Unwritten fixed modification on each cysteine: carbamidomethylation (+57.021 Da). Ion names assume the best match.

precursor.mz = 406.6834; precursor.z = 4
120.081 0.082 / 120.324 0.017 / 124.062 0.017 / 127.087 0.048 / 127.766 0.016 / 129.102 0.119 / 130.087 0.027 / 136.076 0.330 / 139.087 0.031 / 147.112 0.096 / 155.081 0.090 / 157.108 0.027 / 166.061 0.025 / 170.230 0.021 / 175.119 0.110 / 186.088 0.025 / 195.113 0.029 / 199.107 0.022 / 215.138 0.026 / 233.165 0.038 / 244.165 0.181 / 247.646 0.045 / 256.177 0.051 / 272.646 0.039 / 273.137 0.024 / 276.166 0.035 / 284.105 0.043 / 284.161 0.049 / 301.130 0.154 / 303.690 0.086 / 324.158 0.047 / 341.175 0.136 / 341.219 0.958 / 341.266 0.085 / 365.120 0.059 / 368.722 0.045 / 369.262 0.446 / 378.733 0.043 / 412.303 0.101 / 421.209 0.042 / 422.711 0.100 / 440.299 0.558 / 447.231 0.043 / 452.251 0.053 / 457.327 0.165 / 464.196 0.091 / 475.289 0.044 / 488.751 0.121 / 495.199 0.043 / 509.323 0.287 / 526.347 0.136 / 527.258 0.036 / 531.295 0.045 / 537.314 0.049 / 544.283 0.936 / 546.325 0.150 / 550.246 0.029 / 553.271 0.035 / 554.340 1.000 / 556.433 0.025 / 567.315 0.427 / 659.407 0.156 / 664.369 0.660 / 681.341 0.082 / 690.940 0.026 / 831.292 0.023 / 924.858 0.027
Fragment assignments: 175.119 [y1], 447.231 [y4], 544.283 [y5], 272.646 [y5^2], 681.341 [y6], 341.175 [y6^2], 422.711 [y7^2], 157.108 [y1-18], 527.258 [y5-17], 464.196 [internal YYH], 120.081 [immonium F], 136.076 [immonium Y]
Possible identities:
- NFHSMYYHPSNAR - probable
Chemical formula: C72H98N22O20S
Calculated monoisotopic mass: 1622.7048 Da
Error: -0.2 ppm
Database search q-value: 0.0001
Residues whose order the peaks leave open: N1-Y6, S10-A12

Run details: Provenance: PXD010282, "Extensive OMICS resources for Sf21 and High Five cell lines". Species in the dataset: Spodoptera frugiperda and Trichoplusia ni. The protein sample was treated with trypsin for digestion. Charge deconvolution was applied to those fragments whose charge was readable.